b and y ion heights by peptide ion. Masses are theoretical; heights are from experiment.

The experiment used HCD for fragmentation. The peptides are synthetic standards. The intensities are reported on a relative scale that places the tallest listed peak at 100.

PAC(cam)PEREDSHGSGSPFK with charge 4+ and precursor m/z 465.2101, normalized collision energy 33
ion 147.113: 100 y1
ion 169.097: 60 b2
ion 294.181: 21 y2
ion 329.128: 40 b3
ion 391.234: 68 y3
ion 393.833: 24 b10^3
ion 408.704: 25 y8^2
ion 412.840: 13 b11^3
ion 426.181: 8 b4
ion 435.206: 9 y12^3
ion 441.851: 19 b12^3
ion 452.220: 48 y9^2
ion 460.858: 31 b13^3
ion 478.201: 38 b8^2
ion 478.266: 7 y4
ion 489.869: 83 b14^3
ion 509.733: 5 y10^2
ion 510.571: 42 y14^3
ion 521.717: 25 b9^2
ion 522.220: 14 b15^3
ion 535.287: 25 y5
ion 563.914: 65 y15^3
ion 571.242: 5 b16^3
ion 574.254: 4 y11^2
ion 587.593: 74 y16^3
ion 590.246: 11 b10^2
ion 618.757: 17 b11^2
ion 622.320: 34 y6
ion 652.305: 5 y12^2
ion 662.273: 7 b12^2
ion 679.341: 99 y7
ion 690.784: 23 b13^2
ion 734.299: 56 b14^2
ion 765.353: 88 y14^2
ion 816.400: 7 y8
ion 845.368: 7 y15^2
ion 955.394: 7 b8
ion 1042.426: 4 b9

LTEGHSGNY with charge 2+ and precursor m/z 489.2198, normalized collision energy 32
ion 182.081: 67 y1
ion 215.139: 57 b2
ion 296.124: 8 y2
ion 353.146: 1 y3
ion 382.154: 1 y7^2
ion 432.678: 4 y8^2
ion 440.178: 9 y4
ion 538.262: 15 b5
ion 577.237: 35 y5
ion 625.294: 10 b6
ion 634.258: 48 y6
ion 682.315: 7 b7
ion 763.301: 72 y7
ion 796.358: 31 b8
ion 864.348: 100 y8

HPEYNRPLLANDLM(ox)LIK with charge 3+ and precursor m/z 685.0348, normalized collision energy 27
ion 147.113: 20 y1
ion 187.144: 15 y3^2
ion 235.119: 39 b2
ion 260.197: 10 y2
ion 364.162: 2 b3
ion 373.281: 3 y3
ion 399.188: 9 b6^2
ion 504.257: 2 b8^2
ion 520.316: 2 y4
ion 560.799: 2 b9^2
ion 633.400: 9 y5
ion 653.339: 4 b11^2
ion 710.852: 23 b12^2
ion 763.940: 4 y13^2
ion 767.394: 14 b13^2
ion 840.912: 27 b14^2
ion 845.471: 19 y14^2
ion 862.470: 4 y7
ion 897.454: 24 b15^2
ion 909.993: 44 y15^2
ion 933.507: 5 y8
ion 953.996: 8 b16^2
ion 958.519: 100 y16^2
ion 1256.728: 3 y11

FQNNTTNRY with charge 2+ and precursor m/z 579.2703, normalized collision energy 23
ion 182.081: 2 y1
ion 276.134: 70 b2
ion 277.140: 6 y4^2
ion 338.182: 4 y2
ion 390.177: 9 b3
ion 441.707: 3 y7^2
ion 452.225: 10 y3
ion 488.733: 25 b8^2
ion 504.220: 7 b4
ion 505.736: 17 y8^2
ion 553.273: 20 y4
ion 605.268: 6 b5
ion 654.321: 19 y5
ion 706.315: 1 b6
ion 768.363: 19 y6
ion 820.358: 1 b7
ion 882.406: 100 y7
ion 1010.465: 2 y8

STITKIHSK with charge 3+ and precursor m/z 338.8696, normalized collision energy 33
ion 147.113: 62 y1
ion 186.106: 3 y3^2
ion 189.087: 26 b2
ion 234.145: 48 y2
ion 306.695: 12 y5^2
ion 357.219: 55 y6^2
ion 371.204: 100 y3
ion 391.232: 23 b7^2
ion 413.761: 7 y7^2
ion 484.288: 80 y4
ion 612.383: 43 y5
ion 713.430: 76 y6

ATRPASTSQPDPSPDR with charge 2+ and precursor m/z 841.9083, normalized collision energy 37
ion 173.092: 2 b2
ion 175.119: 18 y1
ion 329.193: 7 b3
ion 387.199: 4 y3
ion 571.283: 100 y5
ion 783.363: 2 y7
ion 900.453: 3 b9
ion 998.454: 2 y9
ion 1112.533: 68 b11
ion 1354.623: 6 y13
ion 1508.698: 4 b15

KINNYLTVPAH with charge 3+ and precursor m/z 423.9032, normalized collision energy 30
ion 156.077: 51 y1
ion 162.587: 2 y3^2
ion 212.121: 1 y4^2
ion 227.114: 9 y2
ion 235.640: 1 b4^2
ion 242.186: 1 b2
ion 262.645: 1 y5^2
ion 317.171: 1 b5^2
ion 319.187: 1 y6^2
ion 324.167: 100 y3
ion 356.229: 2 b3
ion 423.235: 12 y4
ion 424.237: 6 b7^2
ion 470.272: 23 b4
ion 524.283: 19 y5
ion 633.336: 23 b5
ion 637.367: 4 y6
ion 746.420: 3 b6
ion 847.467: 2 b7

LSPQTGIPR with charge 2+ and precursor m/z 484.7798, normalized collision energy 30
ion 175.119: 1 y1
ion 201.123: 6 b2
ion 272.166: 7 y5^2
ion 272.172: 7 y2
ion 336.195: 2 y6^2
ion 384.722: 100 y7^2
ion 428.238: 5 y8^2
ion 442.277: 9 y4
ion 543.325: 33 y5
ion 584.304: 1 b6
ion 671.383: 13 y6
ion 768.436: 25 y7
ion 855.468: 2 y8

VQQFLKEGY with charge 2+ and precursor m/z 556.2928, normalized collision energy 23
ion 182.081: 12 y1
ion 228.134: 95 b2
ion 239.103: 9 y2
ion 356.193: 23 b3
ion 368.145: 4 y3
ion 378.700: 1 y6^2
ion 437.245: 1 b7^2
ion 442.729: 8 y7^2
ion 465.756: 4 b8^2
ion 496.240: 30 y4
ion 503.261: 9 b4
ion 506.759: 25 y8^2
ion 609.324: 23 y5
ion 616.345: 10 b5
ion 744.440: 2 b6
ion 756.393: 44 y6
ion 873.483: 8 b7
ion 884.451: 100 y7
ion 930.504: 9 b8
ion 1012.510: 3 y8

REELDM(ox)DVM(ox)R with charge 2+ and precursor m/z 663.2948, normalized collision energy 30
ion 175.119: 26 y1
ion 286.151: 7 b2
ion 415.194: 19 b3
ion 421.223: 67 y3
ion 528.278: 7 b4
ion 536.250: 3 y4
ion 643.305: 100 b5
ion 683.285: 31 y5
ion 905.367: 69 b7
ion 911.396: 7 y7
ion 1004.435: 16 b8
ion 1151.471: 8 b9
ion 1169.481: 7 y9

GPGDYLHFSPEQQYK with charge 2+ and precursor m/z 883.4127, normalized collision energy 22
ion 147.113: 8 y1
ion 310.176: 32 y2
ion 327.130: 10 b4
ion 438.235: 10 y3
ion 566.293: 10 y4
ion 603.277: 39 b6
ion 638.820: 8 y10^2
ion 720.351: 54 y11^2
ion 728.828: 15 b13^2
ion 740.336: 65 b7
ion 777.865: 9 y12^2
ion 792.389: 55 y6
ion 806.376: 38 y13^2
ion 810.360: 45 b14^2
ion 854.902: 49 y14^2
ion 879.421: 100 y7
ion 887.405: 83 b8
ion 974.437: 58 b9
ion 1026.489: 71 y8
ion 1163.548: 66 y9
ion 1200.532: 30 b11
ion 1276.632: 26 y10
ion 1328.591: 11 b12
ion 1456.649: 14 b13

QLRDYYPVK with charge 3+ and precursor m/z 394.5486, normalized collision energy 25
ion 147.113: 54 y1
ion 172.121: 16 y3^2
ion 199.629: 1 b3^2
ion 242.150: 1 b2
ion 246.181: 15 y2
ion 253.652: 2 y4^2
ion 257.143: 2 b4^2
ion 338.674: 3 b5^2
ion 343.234: 100 y3
ion 398.251: 1 b3
ion 420.206: 2 b6^2
ion 468.732: 1 b7^2
ion 470.748: 9 y7^2
ion 506.297: 12 y4
ion 513.278: 4 b4
ion 518.267: 4 b8^2
ion 527.290: 18 y8^2
ion 669.361: 4 y5
ion 676.341: 20 b5
ion 784.388: 1 y6
ion 839.405: 8 b6

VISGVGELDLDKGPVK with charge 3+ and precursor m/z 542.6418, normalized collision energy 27
ion 147.113: 2 y1
ion 213.160: 15 b2
ion 264.679: 1 y5^2
ion 300.192: 1 b3
ion 343.234: 1 y3
ion 357.213: 1 b4
ion 378.734: 1 y7^2
ion 400.255: 2 y4
ion 436.248: 1 y8^2
ion 456.282: 1 b5
ion 492.790: 1 y9^2
ion 528.350: 3 y5
ion 557.311: 1 y10^2
ion 585.822: 9 y11^2
ion 635.356: 3 y12^2
ion 642.346: 1 b7
ion 663.867: 8 y13^2
ion 707.383: 100 y14^2
ion 755.430: 1 b8
ion 756.461: 2 y7
ion 763.925: 8 y15^2
ion 871.488: 3 y8
ion 984.572: 3 y9
ion 1113.615: 1 y10
ion 1170.636: 3 y11

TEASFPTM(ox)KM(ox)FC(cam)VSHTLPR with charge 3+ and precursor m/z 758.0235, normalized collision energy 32
ion 175.119: 17 y1
ion 231.098: 100 b2
ion 272.172: 27 y2
ion 302.135: 33 b3
ion 389.167: 9 b4
ion 486.303: 13 y4
ion 623.362: 15 y5
ion 652.289: 11 b11^2
ion 710.394: 38 y6
ion 868.918: 56 y14^2
ion 942.452: 16 y15^2
ion 969.493: 13 y8
ion 1021.486: 11 y17^2
ion 1116.562: 12 y9